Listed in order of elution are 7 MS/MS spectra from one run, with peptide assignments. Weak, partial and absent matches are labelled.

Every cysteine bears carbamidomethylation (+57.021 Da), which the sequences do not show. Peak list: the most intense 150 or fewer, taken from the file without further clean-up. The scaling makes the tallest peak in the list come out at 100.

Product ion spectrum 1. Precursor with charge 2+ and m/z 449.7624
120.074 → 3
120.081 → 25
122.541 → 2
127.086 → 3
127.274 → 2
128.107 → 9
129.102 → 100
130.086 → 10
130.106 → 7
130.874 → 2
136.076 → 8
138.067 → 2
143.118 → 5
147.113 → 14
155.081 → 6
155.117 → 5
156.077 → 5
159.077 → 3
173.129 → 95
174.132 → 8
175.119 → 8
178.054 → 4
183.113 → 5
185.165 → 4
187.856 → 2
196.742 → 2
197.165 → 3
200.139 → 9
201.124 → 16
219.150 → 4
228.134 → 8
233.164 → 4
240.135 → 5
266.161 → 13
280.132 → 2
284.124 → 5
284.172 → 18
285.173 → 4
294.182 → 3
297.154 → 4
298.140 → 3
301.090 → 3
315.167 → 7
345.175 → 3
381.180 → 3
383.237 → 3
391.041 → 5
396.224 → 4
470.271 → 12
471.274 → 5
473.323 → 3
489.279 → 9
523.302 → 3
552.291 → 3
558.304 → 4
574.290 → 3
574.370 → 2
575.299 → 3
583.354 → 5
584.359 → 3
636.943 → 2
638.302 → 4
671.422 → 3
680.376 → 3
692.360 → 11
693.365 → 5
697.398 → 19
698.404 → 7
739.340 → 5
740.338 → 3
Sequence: SINISVHK as its M+1 isotope [99%]
Explained intensity: 62%
Measured neutral mass: 897.510 Da (M+1 peak)
Matched peaks: 129.102 (y1-H2O); 130.086 (y1-NH3); 130.106 (y1-H2O M+1); 147.113 (y1); 173.129 (a2); 174.132 (a2 M+1); 183.113 (b2-H2O); 201.124 (b2); 266.161 (y2-H2O); 284.172 (y2); 285.173 (y2 M+1); 297.154 (b3-H2O); 298.140 (b3-NH3); 315.167 (b3); 383.237 (y3); 470.271 (y4); 471.274 (y4 M+1); 583.354 (y5); 584.359 (y5 M+1); 680.376 (y6-NH3); 697.398 (y6); 698.404 (y6 M+1)

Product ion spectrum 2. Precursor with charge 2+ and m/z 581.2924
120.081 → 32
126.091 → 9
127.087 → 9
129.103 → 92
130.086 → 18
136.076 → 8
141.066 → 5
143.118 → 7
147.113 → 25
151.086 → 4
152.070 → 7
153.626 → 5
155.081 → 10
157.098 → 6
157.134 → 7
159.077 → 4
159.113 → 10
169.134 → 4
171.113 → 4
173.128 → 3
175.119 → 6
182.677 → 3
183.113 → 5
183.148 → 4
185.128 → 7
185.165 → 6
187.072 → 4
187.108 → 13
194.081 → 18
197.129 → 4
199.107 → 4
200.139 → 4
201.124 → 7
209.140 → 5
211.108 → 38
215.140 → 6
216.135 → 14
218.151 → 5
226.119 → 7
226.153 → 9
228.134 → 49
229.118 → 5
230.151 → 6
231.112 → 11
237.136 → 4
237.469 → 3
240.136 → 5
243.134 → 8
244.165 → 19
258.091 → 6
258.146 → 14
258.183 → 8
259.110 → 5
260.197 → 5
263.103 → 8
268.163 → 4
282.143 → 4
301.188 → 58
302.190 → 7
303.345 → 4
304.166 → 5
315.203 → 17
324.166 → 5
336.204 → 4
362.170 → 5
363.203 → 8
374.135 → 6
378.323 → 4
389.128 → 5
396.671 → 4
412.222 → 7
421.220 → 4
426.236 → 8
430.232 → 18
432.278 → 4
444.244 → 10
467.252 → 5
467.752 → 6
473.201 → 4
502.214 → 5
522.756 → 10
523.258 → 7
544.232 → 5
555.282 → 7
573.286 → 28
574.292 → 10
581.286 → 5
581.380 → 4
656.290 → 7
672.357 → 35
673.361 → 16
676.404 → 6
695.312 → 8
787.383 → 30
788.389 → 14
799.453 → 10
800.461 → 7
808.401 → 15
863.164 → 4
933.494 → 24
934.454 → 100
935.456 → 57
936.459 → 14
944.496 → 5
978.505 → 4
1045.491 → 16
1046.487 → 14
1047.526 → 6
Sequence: VQFDVE[Methyl]EGPK [50%]; VQFDVEE[Methyl]GPK [35%]
Measured neutral mass: 1160.570 Da
Matched peaks, taking the likeliest candidate: 120.081 (imm F); 127.087 (GP-CO internal); 129.103 (y1-H2O); 130.086 (y1-NH3); 147.113 (y1); 155.081 (GP internal); 159.077 (EG-CO internal); 187.072 (EG internal); 200.139 (a2); 211.108 (b2-NH3); 215.140 (VE[Methyl]-CO internal); 226.153 (y2-H2O); 228.134 (b2); 243.134 (VE[Methyl] internal); 244.165 (y2); 263.103 (FD internal); 301.188 (y3); 302.190 (y3 M+1); 362.170 (FDV internal); 412.222 (y4-H2O); 430.232 (y4); 473.201 (b4-NH3); 522.756 (y9-H2O 2+); 523.258 (y9-H2O 2+ M+1); 555.282 (y5-H2O); 573.286 (y5); 574.292 (y5 M+1); 672.357 (y6); 673.361 (y6 M+1); 787.383 (y7); 788.389 (y7 M+1); 934.454 (y8); 935.456 (y8 M+1); 936.459 (y8 M+2); 1045.491 (y9-NH3); 1046.487 (y9-NH3 M+1)

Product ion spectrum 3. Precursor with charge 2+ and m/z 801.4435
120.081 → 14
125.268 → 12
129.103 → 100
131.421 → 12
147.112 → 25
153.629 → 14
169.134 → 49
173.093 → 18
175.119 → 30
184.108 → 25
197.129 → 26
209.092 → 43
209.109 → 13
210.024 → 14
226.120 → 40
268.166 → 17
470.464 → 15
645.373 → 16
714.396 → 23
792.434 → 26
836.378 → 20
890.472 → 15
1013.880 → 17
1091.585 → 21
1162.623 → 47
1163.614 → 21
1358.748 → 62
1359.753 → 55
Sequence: NKPVAGELFSANVVR as its M+1 isotope [90%]
Explained intensity: 41%
Measured neutral mass: 1600.872 Da (M+1 peak)
Matched peaks: 120.081 (imm F); 175.119 (y1); 226.120 (b2-NH3); 268.166 (PVA internal); 645.373 (y6); 792.434 (y7); 1091.585 (y10); 1162.623 (y11); 1358.748 (y13); 1359.753 (y13 M+1)

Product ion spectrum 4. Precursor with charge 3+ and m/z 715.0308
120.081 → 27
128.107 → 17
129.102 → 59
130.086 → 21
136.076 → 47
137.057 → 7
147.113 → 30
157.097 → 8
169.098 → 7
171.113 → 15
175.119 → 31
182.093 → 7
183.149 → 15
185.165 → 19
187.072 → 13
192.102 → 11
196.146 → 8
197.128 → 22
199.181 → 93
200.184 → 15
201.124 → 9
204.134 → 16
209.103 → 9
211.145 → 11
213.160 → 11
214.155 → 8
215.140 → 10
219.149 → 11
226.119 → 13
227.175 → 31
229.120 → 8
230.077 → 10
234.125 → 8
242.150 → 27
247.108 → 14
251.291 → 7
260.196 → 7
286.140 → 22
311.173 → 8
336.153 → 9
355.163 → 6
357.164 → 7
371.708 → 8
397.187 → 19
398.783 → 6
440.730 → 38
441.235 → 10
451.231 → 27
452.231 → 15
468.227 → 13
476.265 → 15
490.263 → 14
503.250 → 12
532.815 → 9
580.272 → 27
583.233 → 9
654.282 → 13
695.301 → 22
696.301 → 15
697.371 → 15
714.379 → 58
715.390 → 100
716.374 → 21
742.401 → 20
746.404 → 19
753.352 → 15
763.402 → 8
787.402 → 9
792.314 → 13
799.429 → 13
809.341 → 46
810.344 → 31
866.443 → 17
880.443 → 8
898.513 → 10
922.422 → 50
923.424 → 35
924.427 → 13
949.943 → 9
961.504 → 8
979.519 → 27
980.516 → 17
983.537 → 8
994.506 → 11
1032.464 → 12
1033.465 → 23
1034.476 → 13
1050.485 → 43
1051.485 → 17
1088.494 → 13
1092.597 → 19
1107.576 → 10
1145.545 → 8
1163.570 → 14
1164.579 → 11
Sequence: IIDKAHSDVIQINDEFER as its M+1 isotope [99%]
Explained intensity: 50%
Measured neutral mass: 2142.071 Da (M+1 peak)
Matched peaks: 120.081 (imm F); 175.119 (y1); 185.165 (VI-CO internal); 199.181 (a2); 200.184 (a2 M+1); 201.124 (ID-CO internal); 209.103 (AH internal); 213.160 (VI internal); 214.155 (IQ-CO internal); 226.119 (y3 2+); 227.175 (b2); 229.120 (ID internal); 230.077 (ND internal); 242.150 (IQ internal); 440.730 (b8 2+); 441.235 (b8 2+ M+1); 451.231 (y3); 452.231 (y3 M+1); 490.263 (b9 2+); 580.272 (y4); 695.301 (y5); 696.301 (y5 M+1); 792.314 (y6-NH3); 809.341 (y6); 810.344 (y6 M+1); 880.443 (b8); 922.422 (y7); 923.424 (y7 M+1); 924.427 (y7 M+2); 949.943 (y16-NH3 2+); 961.504 (b9-H2O); 979.519 (b9); 980.516 (b9 M+1); 1032.464 (y8-H2O); 1033.465 (y8-NH3); 1034.476 (y8-NH3 M+1); 1050.485 (y8); 1051.485 (y8 M+1); 1092.597 (b10); 1163.570 (y9); 1164.579 (y9 M+1)

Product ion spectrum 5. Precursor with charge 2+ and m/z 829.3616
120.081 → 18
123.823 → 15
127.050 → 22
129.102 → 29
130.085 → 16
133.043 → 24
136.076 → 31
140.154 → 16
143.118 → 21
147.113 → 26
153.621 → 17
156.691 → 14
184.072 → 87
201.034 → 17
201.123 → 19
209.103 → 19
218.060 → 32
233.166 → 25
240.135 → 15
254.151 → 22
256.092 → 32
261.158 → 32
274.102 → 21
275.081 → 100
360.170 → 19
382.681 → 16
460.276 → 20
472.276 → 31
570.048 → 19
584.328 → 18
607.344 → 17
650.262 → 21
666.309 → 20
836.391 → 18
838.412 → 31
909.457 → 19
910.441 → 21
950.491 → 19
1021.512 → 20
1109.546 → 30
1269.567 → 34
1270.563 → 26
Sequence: GCGICAEACAFEAIK as its M+1 isotope [99%]
Explained intensity: 39%
Measured neutral mass: 1656.709 Da (M+1 peak)
Matched peaks: 120.081 (imm F); 129.102 (y1-H2O); 130.085 (y1-NH3); 133.043 (imm C(cam)); 147.113 (y1); 218.060 (b2); 275.081 (b3); 460.276 (y4); 607.344 (y5); 838.412 (y7); 909.457 (y8); 1109.546 (y10); 1269.567 (y11); 1270.563 (y11 M+1)

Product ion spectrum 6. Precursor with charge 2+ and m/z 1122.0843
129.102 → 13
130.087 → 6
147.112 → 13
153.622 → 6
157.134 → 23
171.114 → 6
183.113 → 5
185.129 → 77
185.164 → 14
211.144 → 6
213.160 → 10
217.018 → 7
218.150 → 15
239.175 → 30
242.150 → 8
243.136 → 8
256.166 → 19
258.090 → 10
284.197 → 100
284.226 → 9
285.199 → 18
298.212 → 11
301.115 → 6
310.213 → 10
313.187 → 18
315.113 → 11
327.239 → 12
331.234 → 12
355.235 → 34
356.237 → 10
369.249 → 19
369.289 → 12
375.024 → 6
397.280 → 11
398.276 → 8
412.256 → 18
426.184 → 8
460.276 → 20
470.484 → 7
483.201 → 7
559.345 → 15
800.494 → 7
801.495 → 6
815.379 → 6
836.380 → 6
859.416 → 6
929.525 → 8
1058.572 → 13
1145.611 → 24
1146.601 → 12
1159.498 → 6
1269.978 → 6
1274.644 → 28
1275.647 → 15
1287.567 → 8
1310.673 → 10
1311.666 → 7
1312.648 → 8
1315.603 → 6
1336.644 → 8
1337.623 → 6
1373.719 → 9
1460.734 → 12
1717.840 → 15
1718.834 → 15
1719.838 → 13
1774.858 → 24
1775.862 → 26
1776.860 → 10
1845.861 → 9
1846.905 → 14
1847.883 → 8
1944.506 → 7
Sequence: LAVIAGPCSVESEEQIVEIAK as its M+1 isotope [99%]
Explained intensity: 66%
Measured neutral mass: 2242.154 Da (M+1 peak)
Matched peaks: 129.102 (y1-H2O); 130.087 (y1-NH3); 147.112 (y1); 157.134 (a2); 171.114 (AV internal); 185.129 (b2); 185.164 (VI-CO internal); 213.160 (VI internal); 218.150 (y2); 242.150 (QI internal); 243.136 (EI internal); 258.090 (PC internal); 284.197 (b3); 285.199 (b3 M+1); 315.113 (GPC internal); 331.234 (y3); 355.235 (AVIA internal); 356.237 (AVIA internal M+1); 397.280 (b4); 460.276 (y4); 559.345 (y5); 800.494 (y7); 801.495 (y7 M+1); 859.416 (y15 2+); 929.525 (y8); 1058.572 (y9); 1145.611 (y10); 1274.644 (y11); 1275.647 (y11 M+1); 1373.719 (y12); 1460.734 (y13); 1717.840 (y15); 1718.834 (y15 M+1); 1719.838 (y15 M+2); 1774.858 (y16); 1775.862 (y16 M+1); 1776.860 (y16 M+2); 1845.861 (y17)

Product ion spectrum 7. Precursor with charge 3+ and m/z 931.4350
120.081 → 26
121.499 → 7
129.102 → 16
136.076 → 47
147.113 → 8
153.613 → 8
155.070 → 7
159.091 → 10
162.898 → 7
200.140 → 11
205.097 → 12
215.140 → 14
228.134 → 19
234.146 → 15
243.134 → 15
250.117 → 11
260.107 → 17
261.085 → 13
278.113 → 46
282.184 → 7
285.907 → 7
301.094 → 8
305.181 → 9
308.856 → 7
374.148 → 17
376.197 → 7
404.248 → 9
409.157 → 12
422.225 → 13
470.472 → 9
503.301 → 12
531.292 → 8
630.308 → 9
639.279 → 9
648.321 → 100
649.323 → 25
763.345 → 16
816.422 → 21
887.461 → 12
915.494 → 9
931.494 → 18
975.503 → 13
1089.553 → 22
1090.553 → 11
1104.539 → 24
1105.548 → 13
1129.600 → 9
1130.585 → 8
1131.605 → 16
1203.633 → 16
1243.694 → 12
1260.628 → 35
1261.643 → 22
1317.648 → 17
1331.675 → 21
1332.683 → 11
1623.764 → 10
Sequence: YNMQVIDCGIALQNM[Oxidation]HAPWEVASK as its M+1 isotope [40%]; YNMQVIDCGIALQN[Deamidated]M[Oxidation]HAPWEVASK [30%]; YNMQ[Deamidated]VIDCGIALQNM[Oxidation]HAPWEVASK [10%]; YNMQVIDCGIALQ[Deamidated]NM[Oxidation]HAPWEVASK [5%]
Measured neutral mass: 2791.283 Da (M+1 peak)
Matched peaks, taking the likeliest candidate: 129.102 (y1-H2O); 136.076 (imm Y); 147.113 (y1); 159.091 (imm W); 234.146 (y2); 250.117 (a2); 260.107 (b2-H2O); 261.085 (b2-NH3); 278.113 (b2); 305.181 (y3); 374.148 (NMQ internal); 404.248 (y4); 409.157 (b3); 816.422 (y7); 887.461 (y8)

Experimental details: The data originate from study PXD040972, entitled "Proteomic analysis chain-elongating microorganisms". The sample: organism: Clostridium kluyveri-dominated enrichment culture; material: cell pellet; medium: mineral medium. The protease used was trypsin. Tandem mass spectra were obtained on Q Exactive by means of HCD fragmentation.